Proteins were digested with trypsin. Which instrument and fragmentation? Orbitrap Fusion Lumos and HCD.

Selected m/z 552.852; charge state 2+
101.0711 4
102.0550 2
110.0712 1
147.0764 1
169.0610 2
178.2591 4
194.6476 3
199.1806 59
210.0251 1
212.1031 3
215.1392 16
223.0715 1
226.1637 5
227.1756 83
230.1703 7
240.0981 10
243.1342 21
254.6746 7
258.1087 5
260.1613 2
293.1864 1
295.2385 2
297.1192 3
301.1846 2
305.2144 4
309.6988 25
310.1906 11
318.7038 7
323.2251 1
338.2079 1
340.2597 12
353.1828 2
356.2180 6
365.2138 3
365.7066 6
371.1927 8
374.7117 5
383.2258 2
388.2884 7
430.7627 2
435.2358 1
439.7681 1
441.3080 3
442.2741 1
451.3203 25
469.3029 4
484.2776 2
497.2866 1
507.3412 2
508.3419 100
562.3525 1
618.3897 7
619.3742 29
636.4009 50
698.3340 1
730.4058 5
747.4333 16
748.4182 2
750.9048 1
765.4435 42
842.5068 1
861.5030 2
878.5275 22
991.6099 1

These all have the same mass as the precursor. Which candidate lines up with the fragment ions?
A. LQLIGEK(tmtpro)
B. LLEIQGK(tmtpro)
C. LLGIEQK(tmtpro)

(B)
b and y ions with a match: 2 for A, 9 for B and 5 for C.

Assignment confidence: 99%
Ions assigned: 508.34 y_2; 227.18 b_2; 199.18 a_2; 636.40 y_3; 619.37 y_3-NH3; 451.32 y_1; 878.53 y_5; 243.13 int. LE; 215.14 int. LE-CO; 371.19 int. EIQ; 618.39 y_3-H2O; 356.22 b_3; 305.21 tag ion; 101.07 imm Q; 469.30 b_4; 441.31 a_4; 430.76 y_5-H2O^2; 353.18 int. EIQ-H2O; 861.50 y_5-NH3; 102.06 imm E; 484.28 int. LEIQ; 439.77 y_5^2; 991.61 y_6; 338.21 b_3-H2O